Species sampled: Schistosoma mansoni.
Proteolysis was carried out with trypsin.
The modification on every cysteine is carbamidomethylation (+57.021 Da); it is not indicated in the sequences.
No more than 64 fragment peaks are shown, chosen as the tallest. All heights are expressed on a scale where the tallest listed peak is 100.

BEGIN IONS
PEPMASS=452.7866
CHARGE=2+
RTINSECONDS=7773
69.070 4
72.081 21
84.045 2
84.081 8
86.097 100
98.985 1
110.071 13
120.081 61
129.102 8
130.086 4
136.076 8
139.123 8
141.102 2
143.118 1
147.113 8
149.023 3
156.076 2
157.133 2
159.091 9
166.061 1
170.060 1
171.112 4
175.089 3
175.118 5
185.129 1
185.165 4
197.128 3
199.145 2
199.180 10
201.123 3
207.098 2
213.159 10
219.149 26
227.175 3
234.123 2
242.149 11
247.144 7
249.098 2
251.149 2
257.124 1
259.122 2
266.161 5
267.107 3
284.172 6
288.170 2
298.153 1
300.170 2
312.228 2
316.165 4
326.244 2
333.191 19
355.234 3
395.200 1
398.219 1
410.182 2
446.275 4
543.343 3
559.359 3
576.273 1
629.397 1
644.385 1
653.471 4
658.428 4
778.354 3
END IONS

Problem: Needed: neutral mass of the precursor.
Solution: Take the m/z, subtract 1.00728, multiply what remains by 2, and you get 903.559 Da.

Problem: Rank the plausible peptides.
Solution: FVVLIWK - very high

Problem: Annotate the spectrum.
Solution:
86.10: imm(L/I)
120.08: imm(F)
219.15: a2
72.08: imm(V)
333.19: y2
213.16: int. VL
199.18: int. LI-CO
159.09: imm(W)
147.11: y1
129.10: y1-H2O
84.08: imm(K-NH3)
247.14: b2
185.17: int. VL-CO
130.09: y1-NH3
316.17: y2-NH3
658.43: y5
446.28: y3
227.18: int. LI
559.36: y4
300.17: int. IW
199.15: int. VV
312.23: int. VVL
326.24: int. VLI

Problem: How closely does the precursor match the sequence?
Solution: The expected m/z is 452.7864, making the error +0.5 ppm.

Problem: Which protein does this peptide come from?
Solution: Putative tegumental protein; Tegumental antigen (A0A3Q0KHY3), residues 195 to 201 (other genes whose proteins hold it: 1).

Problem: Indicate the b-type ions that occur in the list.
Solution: b2.